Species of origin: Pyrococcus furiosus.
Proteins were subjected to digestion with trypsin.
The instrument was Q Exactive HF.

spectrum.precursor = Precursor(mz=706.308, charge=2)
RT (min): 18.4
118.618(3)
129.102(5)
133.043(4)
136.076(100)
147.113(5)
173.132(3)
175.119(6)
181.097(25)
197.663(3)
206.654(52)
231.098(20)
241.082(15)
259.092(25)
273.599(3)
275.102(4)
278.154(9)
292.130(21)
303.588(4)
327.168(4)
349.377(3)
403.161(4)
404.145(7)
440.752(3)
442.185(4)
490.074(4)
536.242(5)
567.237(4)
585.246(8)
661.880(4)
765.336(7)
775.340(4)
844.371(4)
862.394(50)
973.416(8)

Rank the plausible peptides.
{"EEYQPTQEEMK": "near certain, 99%"}

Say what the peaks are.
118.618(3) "?"
129.102(5) "y1-18"
133.043(4) "?"
136.076(100) "imm Y"
147.113(5) "y1"
173.132(3) "?"
175.119(6) "?"
181.097(25) "?"
197.663(3) "?"
206.654(52) "?"
231.098(20) "a2"
241.082(15) "b2-18"
259.092(25) "b2"
273.599(3) "?"
275.102(4) "?"
278.154(9) "y2"
292.130(21) "YQ internal"
303.588(4) "?"
327.168(4) "QPT internal"
349.377(3) "?"
403.161(4) "?"
404.145(7) "b3-18"
440.752(3) "?"
442.185(4) "?"
490.074(4) "?"
536.242(5) "y4"
567.237(4) "?"
585.246(8) "?"
661.880(4) "?"
765.336(7) "y6"
775.340(4) "?"
844.371(4) "y7-18"
862.394(50) "y7"
973.416(8) "y8-17"

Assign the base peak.
The m/z 136.076 peak is imm Y, meaning the immonium ion of tyrosine.

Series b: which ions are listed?
b2.